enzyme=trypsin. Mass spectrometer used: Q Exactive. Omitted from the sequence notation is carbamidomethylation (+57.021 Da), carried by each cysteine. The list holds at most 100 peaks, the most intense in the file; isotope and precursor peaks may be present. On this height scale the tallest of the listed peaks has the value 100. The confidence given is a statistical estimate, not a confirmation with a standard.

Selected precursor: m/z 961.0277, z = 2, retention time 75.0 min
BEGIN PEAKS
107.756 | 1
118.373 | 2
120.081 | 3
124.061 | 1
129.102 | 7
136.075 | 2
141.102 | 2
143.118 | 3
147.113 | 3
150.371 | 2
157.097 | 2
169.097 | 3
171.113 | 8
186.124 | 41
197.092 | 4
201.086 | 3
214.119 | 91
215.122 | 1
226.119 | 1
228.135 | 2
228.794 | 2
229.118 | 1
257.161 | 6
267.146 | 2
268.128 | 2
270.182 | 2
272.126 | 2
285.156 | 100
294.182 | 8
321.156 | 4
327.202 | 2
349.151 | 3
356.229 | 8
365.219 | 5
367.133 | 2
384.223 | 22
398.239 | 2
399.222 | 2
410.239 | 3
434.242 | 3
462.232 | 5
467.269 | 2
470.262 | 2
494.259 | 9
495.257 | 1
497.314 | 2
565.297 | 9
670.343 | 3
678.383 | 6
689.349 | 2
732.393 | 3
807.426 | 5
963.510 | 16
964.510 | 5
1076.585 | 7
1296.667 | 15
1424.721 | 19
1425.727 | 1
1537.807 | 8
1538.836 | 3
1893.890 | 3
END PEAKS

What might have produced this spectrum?
NVAVIGAGYIGVELAEAFK
Confidence: high, 99%

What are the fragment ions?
{"147.113": "y1", "294.182": "y2", "365.219": "y3", "494.259": "y4", "565.297": "y5", "678.383": "y6", "807.426": "y7", "963.510": "y9", "1076.585": "y10", "1296.667": "y12", "1424.721": "y14", "1537.807": "y15", "214.119": "b2", "285.156": "b3", "384.223": "b4", "497.314": "b5", "129.102": "y1-18", "197.092": "b2-17", "267.146": "b3-18", "268.128": "b3-17", "1538.836": "b16-18", "186.124": "a2", "257.161": "a3", "356.229": "a4", "143.118": "int VA-28", "157.097": "int GV", "171.113": "int VA", "201.086": "int AE", "229.118": "int VE", "270.182": "int VAV", "272.126": "int AEA", "349.151": "int GAGY", "399.222": "int IGVE", "120.081": "F immonium", "136.075": "Y immonium", "215.122": "b2 iso1", "964.510": "y9 iso1", "1425.727": "y14 iso1"}

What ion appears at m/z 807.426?
The signal at m/z 807.426 corresponds to y7, namely the last 7 residues (ELAEAFK), charge 1+.